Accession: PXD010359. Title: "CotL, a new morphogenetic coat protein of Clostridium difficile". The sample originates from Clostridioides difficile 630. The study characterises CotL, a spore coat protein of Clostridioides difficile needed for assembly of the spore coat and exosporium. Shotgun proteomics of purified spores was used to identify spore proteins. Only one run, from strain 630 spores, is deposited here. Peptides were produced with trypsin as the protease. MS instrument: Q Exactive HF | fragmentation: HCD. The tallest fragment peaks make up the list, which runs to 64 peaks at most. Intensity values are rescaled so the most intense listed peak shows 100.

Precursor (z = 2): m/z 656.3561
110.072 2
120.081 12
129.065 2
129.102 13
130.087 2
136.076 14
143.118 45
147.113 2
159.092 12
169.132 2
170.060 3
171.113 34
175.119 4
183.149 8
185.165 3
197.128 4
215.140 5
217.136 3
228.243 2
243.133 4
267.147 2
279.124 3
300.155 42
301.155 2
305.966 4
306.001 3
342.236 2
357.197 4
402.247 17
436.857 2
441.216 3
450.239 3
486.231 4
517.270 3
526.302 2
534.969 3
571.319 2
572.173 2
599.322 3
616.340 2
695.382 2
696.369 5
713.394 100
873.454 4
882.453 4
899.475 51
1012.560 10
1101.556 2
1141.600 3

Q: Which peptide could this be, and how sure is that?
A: GIEIWPVDNLR
How sure: almost certain, 99%
Alternatives: none close

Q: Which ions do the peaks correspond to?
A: {"y(1)": 175.119, "y(3)": 402.247, "y(4)": 517.270, "y(5)": 616.340, "y(6)": 713.394, "y(6) 2+": 357.197, "y(7)": 899.475, "y(7) 2+": 450.239, "y(8)": 1012.560, "y(9)": 1141.600, "b(2)": 171.113, "b(3)": 300.155, "b(5)": 599.322, "b(6)": 696.369, "y(6)-H2O": 695.382, "y(7)-NH3": 882.453, "a(2)": 143.118, "int PV-CO": 169.132, "int PV": 197.128, "int IE-CO": 215.140, "int IE": 243.133, "imm(W)": 159.092}

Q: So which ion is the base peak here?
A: Assignment for m/z 713.394: y(6), i.e. the last 6 residues (PVDNLR), charge 1+.